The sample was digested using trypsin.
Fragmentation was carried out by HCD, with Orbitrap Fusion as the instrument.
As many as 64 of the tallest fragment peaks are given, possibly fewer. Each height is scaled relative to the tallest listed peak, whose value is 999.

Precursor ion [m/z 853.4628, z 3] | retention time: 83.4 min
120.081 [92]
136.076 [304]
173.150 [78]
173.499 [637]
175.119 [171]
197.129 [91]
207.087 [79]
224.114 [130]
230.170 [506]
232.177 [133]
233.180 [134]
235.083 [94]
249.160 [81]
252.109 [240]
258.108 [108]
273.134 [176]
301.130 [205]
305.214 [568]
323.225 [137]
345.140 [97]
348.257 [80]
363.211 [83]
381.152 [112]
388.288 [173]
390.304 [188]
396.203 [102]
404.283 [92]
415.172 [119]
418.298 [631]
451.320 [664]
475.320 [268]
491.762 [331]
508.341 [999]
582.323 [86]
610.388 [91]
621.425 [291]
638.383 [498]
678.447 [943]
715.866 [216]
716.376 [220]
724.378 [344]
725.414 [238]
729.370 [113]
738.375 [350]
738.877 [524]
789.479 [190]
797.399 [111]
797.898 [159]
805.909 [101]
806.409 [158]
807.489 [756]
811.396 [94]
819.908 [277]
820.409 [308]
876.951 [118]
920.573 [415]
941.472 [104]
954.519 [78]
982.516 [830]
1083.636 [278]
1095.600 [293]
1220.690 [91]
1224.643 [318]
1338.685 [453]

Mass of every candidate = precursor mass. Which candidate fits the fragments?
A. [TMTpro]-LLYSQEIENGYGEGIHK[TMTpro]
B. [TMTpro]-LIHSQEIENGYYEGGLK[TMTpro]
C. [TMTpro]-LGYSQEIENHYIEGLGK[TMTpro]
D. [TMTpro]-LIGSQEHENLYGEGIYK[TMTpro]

C. Matched fragment ions of the b and y series: 2 for A, 5 for B, 18 for C and 2 for D.

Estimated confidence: very strong
Ion assignments:
136.076,immonium Y
224.114,internal-NH-CO
252.109,internal-NH
258.108,internal-QE
273.134,internal-HY-CO
301.130,internal-HY
305.214,tag ion
345.140,internal-SQE
381.152,internal-ENH
390.304,a1
415.172,internal-NHY
418.298,b1
451.320,y1
475.320,b2
508.341,y2
610.388,a3
621.425,y3
638.383,b3
678.447,y4
725.414,b4
729.370,b10-H2O^2+
738.375,b10^2+
738.877,b10^2+ iso1
789.479,y5-H2O
807.489,y5
811.396,b11-NH3^2+
819.908,b11^2+
820.409,b11^2+ iso1
920.573,y6
954.519,a6
982.516,b6
1083.636,y7
1095.600,b7
1220.690,y8
1224.643,b8
1338.685,b9